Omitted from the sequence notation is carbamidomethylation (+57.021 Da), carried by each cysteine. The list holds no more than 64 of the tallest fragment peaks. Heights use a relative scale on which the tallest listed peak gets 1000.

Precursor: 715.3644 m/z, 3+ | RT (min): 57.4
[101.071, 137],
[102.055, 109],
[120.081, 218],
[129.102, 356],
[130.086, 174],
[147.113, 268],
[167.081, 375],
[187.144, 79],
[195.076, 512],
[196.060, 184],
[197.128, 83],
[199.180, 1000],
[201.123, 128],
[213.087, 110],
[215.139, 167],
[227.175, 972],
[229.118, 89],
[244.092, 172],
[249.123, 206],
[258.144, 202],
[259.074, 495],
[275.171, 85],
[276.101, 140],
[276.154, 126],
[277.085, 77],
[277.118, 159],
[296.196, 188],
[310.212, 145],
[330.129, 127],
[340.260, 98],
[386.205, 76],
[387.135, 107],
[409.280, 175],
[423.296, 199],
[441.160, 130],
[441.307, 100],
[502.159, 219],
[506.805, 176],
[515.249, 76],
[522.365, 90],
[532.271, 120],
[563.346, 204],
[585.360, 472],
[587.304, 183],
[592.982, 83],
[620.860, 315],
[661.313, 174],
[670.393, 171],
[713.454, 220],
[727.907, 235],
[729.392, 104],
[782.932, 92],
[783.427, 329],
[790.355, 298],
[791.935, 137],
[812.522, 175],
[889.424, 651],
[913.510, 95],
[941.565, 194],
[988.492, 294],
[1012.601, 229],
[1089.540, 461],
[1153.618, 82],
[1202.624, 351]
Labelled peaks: y1 +K = 147.113, y2 +E = 276.154, y5 +PLV = 585.360, y6 +K = 713.454, y7 +V = 812.522, y8 +E = 941.565, y9 +A = 1012.601, y9++ = 506.805, y10++ +L = 563.346, y11++ +D = 620.860, y12++ +V = 670.393, y13++ +D = 727.907, y14++ +Q = 791.935, y1-H2O = 129.102, y1-NH3 = 130.086, y2-H2O = 258.144, y14-H2O++ = 782.932, y14-NH3++ = 783.427, a1 = 102.055, int PLV = 310.212, int DVD = 330.129, Q immonium = 101.071
Proposed sequence: (ac)-SREM(ox)QDVDLAEVKPLVEK (probable)
PTMs: acetylation on the N-terminus and oxidation on M4
Molecular formula: C91H154N24O33S
Calculated mass: 2143.0831 Da
Precursor mass error: -5.5 ppm
Backbone bonds with an ion: 12 of 17
Precursor neutral mass: 2143.071 Da
Stretches of unproven order: S1-M4, P14-V16
Probably co-isolated: IIITVVEEQEQK/2 at m/z 714.90, with b2 = 227.175, y2 = 275.171, b3 = 340.260, b4 = 441.307, y4 = 532.271, y5 = 661.313, y6 = 790.355, y7 = 889.424, y8 = 988.492, y9 = 1089.540, y10 = 1202.624

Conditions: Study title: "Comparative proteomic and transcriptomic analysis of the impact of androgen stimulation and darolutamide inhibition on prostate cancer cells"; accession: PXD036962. organism=Homo sapiens. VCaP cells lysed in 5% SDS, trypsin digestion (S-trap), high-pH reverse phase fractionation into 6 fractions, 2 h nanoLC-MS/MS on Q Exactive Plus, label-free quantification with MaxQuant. Experimental condition: strain: VCaP; material: prostate cancer cell line. Digest: trypsin. Run on Q Exactive Plus, fragmented with HCD.